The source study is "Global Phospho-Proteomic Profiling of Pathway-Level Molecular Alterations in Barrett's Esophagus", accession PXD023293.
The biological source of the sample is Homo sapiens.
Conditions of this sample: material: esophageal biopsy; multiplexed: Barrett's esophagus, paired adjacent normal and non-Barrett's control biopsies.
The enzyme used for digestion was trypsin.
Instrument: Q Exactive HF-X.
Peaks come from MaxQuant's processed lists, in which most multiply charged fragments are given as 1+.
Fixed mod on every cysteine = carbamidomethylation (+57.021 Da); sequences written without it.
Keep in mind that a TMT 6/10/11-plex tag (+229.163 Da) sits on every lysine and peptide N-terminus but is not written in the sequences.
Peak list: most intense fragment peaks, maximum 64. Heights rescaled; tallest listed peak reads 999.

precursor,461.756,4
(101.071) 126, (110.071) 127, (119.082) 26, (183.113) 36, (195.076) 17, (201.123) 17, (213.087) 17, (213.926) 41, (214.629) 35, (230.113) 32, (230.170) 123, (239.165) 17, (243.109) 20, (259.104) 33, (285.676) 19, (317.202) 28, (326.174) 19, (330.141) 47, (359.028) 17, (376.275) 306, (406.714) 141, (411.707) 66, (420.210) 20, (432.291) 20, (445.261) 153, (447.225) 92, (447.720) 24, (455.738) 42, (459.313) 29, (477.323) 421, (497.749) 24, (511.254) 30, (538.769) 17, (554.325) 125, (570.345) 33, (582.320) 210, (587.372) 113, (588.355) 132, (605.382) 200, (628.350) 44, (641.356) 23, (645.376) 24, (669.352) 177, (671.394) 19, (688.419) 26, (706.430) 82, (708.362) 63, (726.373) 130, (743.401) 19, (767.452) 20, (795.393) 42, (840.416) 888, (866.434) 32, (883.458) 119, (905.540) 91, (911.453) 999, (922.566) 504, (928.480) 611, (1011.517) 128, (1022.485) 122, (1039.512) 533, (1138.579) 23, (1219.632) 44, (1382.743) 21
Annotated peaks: [(911.453, "b(7)"), (840.416, "b(6)"), (1039.512, "b(8)"), (477.323, "y(2)"), (376.275, "y(1)"), (582.320, "b(3)"), (605.382, "y(3)"), (669.352, "b(4)"), (445.261, "b(2)"), (588.355, "y(3)-NH3"), (726.373, "b(5)"), (1011.517, "a(8)"), (110.071, "H immonium"), (101.071, "Q immonium"), (554.325, "a(3)"), (230.170, "intact tag"), (1022.485, "b(8)-NH3"), (883.458, "a(7)"), (587.372, "y(3)-H2O"), (447.225, "b(7)-H2O^2"), (706.430, "y(4)"), (411.707, "b(6)-H2O^2"), (708.362, "b(5)-H2O"), (330.141, "SGNA internal"), (183.113, "VT-H2O internal"), (259.104, "SGN internal"), (230.113, "TQ internal"), (511.254, "b(8)-H2O^2"), (459.313, "y(2)-H2O"), (317.202, "b(1)"), (688.419, "y(4)-H2O"), (447.720, "b(7)-NH3^2"), (641.356, "a(4)"), (1138.579, "b(9)"), (243.109, "GNA internal"), (326.174, "b(4)-H2O^2"), (239.165, "y(2)^2"), (201.123, "VT internal")]
Rank 1: SQHSGNAQVTQTK
Certainty: 0.99
PTMs: only the fixed ones
Theoretical neutral mass: 1842.9954 Da
Bonds covered: 12 of 12
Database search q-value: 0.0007
Taxon: Homo sapiens